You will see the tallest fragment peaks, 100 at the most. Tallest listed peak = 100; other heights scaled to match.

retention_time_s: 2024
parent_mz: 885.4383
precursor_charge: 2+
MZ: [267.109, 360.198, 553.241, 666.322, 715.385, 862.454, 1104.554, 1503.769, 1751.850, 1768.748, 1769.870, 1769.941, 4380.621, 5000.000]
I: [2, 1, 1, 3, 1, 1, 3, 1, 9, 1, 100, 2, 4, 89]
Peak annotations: 360.198 -> y3 +ANR, 715.385 -> y7, 862.454 -> y8 +F, 1104.554 -> y10 +NQ, 1503.769 -> y14, 267.109 -> b2 +HE, 553.241 -> b5 +TAN, 666.322 -> b6 +I, 1769.870 -> p
Peptide call: HETANINQFNAGIANR
Probability correct: 90%
Chemical formula: C74H116N26O25
Theoretical neutral mass: 1768.8605 Da
Precursor error: +0.9 ppm
Explained intensity: 52%
Order taken from the database: H1-E2, T3-N5, N7-Q8, N10-I13, A14-R16

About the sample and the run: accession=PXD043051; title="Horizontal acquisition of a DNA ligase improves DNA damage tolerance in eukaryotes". Sample source (organism): Adineta vaga. The sample: material: whole animal soluble protein extract. Digest: trypsin. Run on timsTOF Pro.